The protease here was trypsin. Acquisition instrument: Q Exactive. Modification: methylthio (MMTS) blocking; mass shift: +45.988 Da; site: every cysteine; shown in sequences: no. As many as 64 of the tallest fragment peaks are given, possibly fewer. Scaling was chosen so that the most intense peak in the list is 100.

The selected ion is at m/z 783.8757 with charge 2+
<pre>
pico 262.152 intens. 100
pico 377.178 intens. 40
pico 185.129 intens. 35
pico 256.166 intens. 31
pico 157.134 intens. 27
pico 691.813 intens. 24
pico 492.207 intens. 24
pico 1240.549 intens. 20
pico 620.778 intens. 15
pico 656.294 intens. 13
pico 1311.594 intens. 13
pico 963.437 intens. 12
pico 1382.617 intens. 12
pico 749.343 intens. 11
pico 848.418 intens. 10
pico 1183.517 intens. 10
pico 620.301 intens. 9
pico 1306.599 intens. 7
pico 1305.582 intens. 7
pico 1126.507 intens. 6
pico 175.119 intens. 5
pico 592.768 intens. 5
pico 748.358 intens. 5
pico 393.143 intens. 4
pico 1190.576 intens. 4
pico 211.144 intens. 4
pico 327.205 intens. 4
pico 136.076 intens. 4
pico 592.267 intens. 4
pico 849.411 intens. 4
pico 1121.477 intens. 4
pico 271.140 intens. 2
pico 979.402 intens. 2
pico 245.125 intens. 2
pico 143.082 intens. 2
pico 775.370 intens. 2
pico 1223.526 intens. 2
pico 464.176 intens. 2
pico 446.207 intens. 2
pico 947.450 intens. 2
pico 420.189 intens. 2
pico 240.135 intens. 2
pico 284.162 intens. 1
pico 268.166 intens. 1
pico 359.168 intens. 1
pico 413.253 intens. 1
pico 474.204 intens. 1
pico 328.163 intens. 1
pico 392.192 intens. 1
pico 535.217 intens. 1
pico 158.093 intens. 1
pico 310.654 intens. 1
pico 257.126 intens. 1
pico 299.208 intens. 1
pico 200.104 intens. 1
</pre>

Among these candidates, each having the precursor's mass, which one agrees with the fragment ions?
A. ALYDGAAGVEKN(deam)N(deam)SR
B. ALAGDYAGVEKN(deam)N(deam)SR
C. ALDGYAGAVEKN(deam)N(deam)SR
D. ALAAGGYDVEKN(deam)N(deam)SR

D; ALAAGGYDVEKN(deam)N(deam)SR. Matched b and y ions by option: 14 for A, 17 for B, 14 for C and 23 for D.

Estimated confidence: secure
Fragment matches: 262.152 = y2, 377.178 = y3, 185.129 = b2, 256.166 = b3, 157.134 = a2, 691.813 = y13 2+, 492.207 = y4, 1240.549 = y11, 620.778 = y11 2+, 656.294 = y12 2+, 1311.594 = y12, 963.437 = y8, 1382.617 = y13, 749.343 = y6, 848.418 = y7, 1183.517 = y10, 620.301 = y5, 1126.507 = y9, 175.119 = y1, 592.768 = y10 2+ iso1, 748.358 = y14 2+, 393.143 = internal GGYD, 1190.576 = b12, 327.205 = b4, 136.076 = imm Y, 592.267 = y10 2+, 245.125 = y2-NH3, 143.082 = internal AA, 775.370 = prec-NH3 2+, 1223.526 = y11-NH3, 947.450 = b10, 359.168 = y3-H2O, 158.093 = y1-NH3, 257.126 = internal AAGG, 299.208 = a4, 200.104 = internal AAG